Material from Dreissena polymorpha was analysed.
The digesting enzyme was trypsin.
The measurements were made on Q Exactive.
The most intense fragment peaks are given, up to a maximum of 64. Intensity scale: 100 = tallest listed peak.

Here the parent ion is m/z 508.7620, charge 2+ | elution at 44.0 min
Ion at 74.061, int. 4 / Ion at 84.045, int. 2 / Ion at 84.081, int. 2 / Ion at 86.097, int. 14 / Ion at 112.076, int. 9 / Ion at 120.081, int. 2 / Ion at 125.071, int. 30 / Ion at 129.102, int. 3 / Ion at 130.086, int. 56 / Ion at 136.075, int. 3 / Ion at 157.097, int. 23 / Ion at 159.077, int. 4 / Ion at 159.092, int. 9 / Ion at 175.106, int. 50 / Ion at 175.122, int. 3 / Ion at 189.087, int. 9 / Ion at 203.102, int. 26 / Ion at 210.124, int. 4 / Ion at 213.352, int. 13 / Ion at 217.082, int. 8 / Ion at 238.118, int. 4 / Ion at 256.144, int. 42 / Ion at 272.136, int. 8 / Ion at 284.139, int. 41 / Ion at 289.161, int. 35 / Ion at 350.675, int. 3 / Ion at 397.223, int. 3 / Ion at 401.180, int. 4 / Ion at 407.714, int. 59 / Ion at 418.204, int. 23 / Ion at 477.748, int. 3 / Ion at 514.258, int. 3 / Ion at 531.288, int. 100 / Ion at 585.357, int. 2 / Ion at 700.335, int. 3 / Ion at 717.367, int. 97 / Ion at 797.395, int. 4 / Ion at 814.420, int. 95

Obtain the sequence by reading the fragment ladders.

The precursor, m/z 508.7620 with charge state 2+, has neutral mass 1015.509 Da.

y series from the C-terminal end, starting value H2O + H+ (19.018):
y2 289.161: +270.143 = a gap that fits N + R (order open)
y3 418.204: +129.043 = E
y4 531.288: +113.084 = L/I
y5 717.367: +186.079 = W
y6 814.420: +97.053 = P
Gap between the last y ion and the whole peptide (MH+): 202.10 = a gap that fits A + M, or T + T (order open)

That gives <gap 202.10>PWLE<gap 270.143>; these steps do not settle the rest. Mass does not tell L from I, so L stands for either.

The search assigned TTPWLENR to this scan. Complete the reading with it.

- TT: calculated 202.095, observed 202.10
- NR: calculated 270.144, observed 270.143
Peptide mass: 1015.509 Da (calculated).

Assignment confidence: high, 99%
What each peak is:
531.288 → y4
717.367 → y5
814.420 → y6
407.714 → y6^2
175.106 → a2
256.144 → int PW-CO
284.139 → int PW
289.161 → y2
203.102 → b2
418.204 → y3
86.097 → immonium L/I
159.092 → immonium W
272.136 → y2-NH3
401.180 → y3-NH3
797.395 → y6-NH3
74.061 → a1
350.675 → y5-NH3^2
514.258 → y4-NH3
700.335 → y5-NH3
397.223 → int PWL
84.045 → immonium E-H2O